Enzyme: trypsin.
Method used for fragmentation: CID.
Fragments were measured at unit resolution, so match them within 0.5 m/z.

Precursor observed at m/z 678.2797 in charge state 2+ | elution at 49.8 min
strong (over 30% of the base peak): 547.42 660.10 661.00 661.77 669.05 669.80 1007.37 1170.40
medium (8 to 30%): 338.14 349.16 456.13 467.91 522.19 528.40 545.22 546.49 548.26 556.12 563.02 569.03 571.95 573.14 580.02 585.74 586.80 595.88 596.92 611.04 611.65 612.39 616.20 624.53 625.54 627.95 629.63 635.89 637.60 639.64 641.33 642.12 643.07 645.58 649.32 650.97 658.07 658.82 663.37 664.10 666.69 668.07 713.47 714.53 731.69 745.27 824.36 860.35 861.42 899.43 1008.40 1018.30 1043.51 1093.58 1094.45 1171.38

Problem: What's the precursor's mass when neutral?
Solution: Computed: 1354.545 Da. Method: (m/z − 1.00728) × 2.

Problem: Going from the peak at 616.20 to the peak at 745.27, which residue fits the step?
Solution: The spacing comes out at 129.07. That corresponds to glutamate (E), residue mass 129.04.

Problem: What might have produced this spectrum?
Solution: NAYFDEYDYR (very strong, 99%)

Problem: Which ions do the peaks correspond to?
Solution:
338.14  y2
349.16  b3
585.74  y8(2+)
616.20  y4
669.05  parent-18(2+)
745.27  y5
860.35  y6
1007.37  y7
1008.40  y7 M+1
1018.30  b8
1170.40  y8
1171.38  y8 M+1

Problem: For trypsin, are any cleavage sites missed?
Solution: Zero.

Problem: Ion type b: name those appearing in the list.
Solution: b3 and b8.